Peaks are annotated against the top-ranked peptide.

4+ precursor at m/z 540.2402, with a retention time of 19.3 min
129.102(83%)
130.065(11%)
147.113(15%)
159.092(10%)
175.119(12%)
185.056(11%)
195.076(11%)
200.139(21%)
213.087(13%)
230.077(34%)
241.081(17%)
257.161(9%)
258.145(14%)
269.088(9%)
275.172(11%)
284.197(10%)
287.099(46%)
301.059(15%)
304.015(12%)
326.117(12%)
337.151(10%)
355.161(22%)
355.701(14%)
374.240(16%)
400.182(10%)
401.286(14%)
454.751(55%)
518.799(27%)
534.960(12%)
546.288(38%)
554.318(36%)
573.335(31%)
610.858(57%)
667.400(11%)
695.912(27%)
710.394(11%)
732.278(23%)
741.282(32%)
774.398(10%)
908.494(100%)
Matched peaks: y1 +K 147.113 | y2 +Q 275.172 | y3 +V 374.240 | y5 +GD 546.288 | y7 +DI 774.398 | y1-H2O 129.102 | y2-H2O 257.161 | y2-NH3 258.145 | b2-H2O 241.081 | b12-H2O++ 741.282 | imm W 159.092
Candidate: EEEEDRDGHTWDIGDVQK
Confidence: 90%
Modifications: none; Chemical formula: C89H132N26O37; Explained intensity: 27%; Backbone bonds with an ion: 5 of 17; Protein: NACHT, LRR and PYD domains-containing protein 2 (NLRP2, Q9NX02); Position in protein: 520-537; Organism: Homo sapiens; Observed mass: 2156.932 Da

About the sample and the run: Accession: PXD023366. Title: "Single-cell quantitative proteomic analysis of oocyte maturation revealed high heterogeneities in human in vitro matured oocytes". Sample: Homo sapiens. Recorded for this sample: material: oocyte (single cell); time: metaphase II; treatment: in vitro maturation. Cleavage enzyme: trypsin. Data were collected with HCD fragmentation on Q Exactive HF.